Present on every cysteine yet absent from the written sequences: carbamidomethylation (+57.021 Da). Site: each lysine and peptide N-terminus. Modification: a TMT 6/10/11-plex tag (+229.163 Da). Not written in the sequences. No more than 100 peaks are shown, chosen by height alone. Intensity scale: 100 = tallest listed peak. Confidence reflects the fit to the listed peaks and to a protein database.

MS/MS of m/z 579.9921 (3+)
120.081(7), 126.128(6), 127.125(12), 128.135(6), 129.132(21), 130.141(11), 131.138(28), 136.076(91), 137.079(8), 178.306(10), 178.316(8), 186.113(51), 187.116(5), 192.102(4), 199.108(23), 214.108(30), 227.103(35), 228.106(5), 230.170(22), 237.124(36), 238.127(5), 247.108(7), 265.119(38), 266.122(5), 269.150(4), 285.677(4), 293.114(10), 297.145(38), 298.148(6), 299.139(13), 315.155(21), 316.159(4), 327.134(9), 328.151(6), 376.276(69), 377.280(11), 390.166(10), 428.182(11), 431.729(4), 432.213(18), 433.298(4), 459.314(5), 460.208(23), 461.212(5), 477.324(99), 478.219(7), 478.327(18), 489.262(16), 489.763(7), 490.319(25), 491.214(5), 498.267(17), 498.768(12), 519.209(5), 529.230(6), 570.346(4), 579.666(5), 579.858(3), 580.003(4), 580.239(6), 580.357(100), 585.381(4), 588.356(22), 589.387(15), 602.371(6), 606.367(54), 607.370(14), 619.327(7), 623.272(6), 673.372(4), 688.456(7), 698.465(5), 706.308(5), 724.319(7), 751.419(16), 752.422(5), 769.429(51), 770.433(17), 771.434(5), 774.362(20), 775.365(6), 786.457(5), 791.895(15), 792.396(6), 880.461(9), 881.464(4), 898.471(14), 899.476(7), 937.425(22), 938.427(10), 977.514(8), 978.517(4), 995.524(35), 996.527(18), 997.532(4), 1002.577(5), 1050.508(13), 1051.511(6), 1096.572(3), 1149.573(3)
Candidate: WQDDYLVVNK
Estimated confidence: confident, 98%
Chemical formula: C75[13C]8H126N16[15N]2O22
Theoretical neutral mass: 1736.9503 Da
Precursor error: +2.4 ppm
Bonds covered: 6 of 9
Peak assignments:
m/z 376.276: y1
m/z 490.319: y2
m/z 589.387: y3
m/z 688.456: y4
m/z 774.362: b4
m/z 937.425: b5
m/z 1050.508: b6
m/z 1149.573: b7
m/z 136.076: Imm-Y
m/z 230.170: intact tag
m/z 126.128: tag reporter
m/z 127.125: tag reporter
m/z 128.135: tag reporter
m/z 129.132: tag reporter
m/z 130.141: tag reporter
m/z 131.138: tag reporter
m/z 137.079: Imm-Y 13C
m/z 377.280: y1 13C
m/z 775.365: b4 13C
m/z 938.427: b5 13C
m/z 1051.511: b6 13C

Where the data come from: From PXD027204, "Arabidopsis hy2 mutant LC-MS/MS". The sample originates from Arabidopsis thaliana. Digested with trypsin. For these measurements the instrument was Orbitrap Fusion Lumos and fragmentation was done by HCD.